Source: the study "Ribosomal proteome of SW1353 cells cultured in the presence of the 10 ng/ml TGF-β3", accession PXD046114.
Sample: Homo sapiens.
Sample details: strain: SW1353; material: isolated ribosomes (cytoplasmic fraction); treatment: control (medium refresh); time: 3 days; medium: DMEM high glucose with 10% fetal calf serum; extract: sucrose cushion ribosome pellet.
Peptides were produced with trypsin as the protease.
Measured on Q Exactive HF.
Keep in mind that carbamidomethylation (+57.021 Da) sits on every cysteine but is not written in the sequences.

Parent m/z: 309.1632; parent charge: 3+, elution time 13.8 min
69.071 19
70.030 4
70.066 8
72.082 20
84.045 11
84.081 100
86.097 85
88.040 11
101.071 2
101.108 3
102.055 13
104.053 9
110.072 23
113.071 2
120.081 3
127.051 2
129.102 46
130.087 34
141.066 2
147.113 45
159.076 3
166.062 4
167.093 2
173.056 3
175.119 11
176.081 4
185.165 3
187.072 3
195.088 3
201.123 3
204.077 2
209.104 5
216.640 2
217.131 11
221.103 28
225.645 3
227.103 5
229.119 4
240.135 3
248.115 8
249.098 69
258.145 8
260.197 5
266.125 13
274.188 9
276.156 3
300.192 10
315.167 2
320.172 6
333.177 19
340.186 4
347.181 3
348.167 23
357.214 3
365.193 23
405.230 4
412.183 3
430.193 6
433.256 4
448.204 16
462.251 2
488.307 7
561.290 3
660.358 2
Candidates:
1. QHVIDGEK (0.99)
PTMs: none | Chemical formula: C39H64N12O14 | Mass error: +1.4 ppm | Backbone bonds with an ion: 6 of 7 | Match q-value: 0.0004 | From protein: Proliferation-associated protein 2G4 (PA2G4, Q9UQ80) | Species: Homo sapiens | Stretches of unproven order: Q1-H2
Assigned peaks:
69.071 19 none
70.030 4 none
70.066 8 none
72.082 20 imm. V
84.045 11 imm. E-H2O
84.081 100 imm. K-NH3
86.097 85 imm. L/I
88.040 11 imm. D
101.071 2 a1
101.108 3 imm. K
102.055 13 imm. E
104.053 9 none
110.072 23 imm. H
113.071 2 none
120.081 3 none
127.051 2 none
129.102 46 y1-H2O
130.087 34 y1-NH3
141.066 2 none
147.113 45 y1
159.076 3 internal-GE-CO
166.062 4 none
167.093 2 y3++
173.056 3 internal-DG
175.119 11 none
176.081 4 none
185.165 3 none
187.072 3 internal-GE
195.088 3 none
201.123 3 internal-ID-CO
204.077 2 none
209.104 5 none
216.640 2 none
217.131 11 none
221.103 28 none
225.645 3 none
227.103 5 none
229.119 4 internal-ID
240.135 3 none
248.115 8 b2-H2O
249.098 69 b2-NH3
258.145 8 y2-H2O
260.197 5 none
266.125 13 b2
274.188 9 none
276.156 3 y2
300.192 10 none
315.167 2 y3-H2O
320.172 6 none
333.177 19 y3
340.186 4 none
347.181 3 b3-H2O
348.167 23 b3-NH3
357.214 3 none
365.193 23 b3
405.230 4 none
412.183 3 none
430.193 6 y4-H2O
433.256 4 none
448.204 16 y4
462.251 2 none
488.307 7 none
561.290 3 y5
660.358 2 y6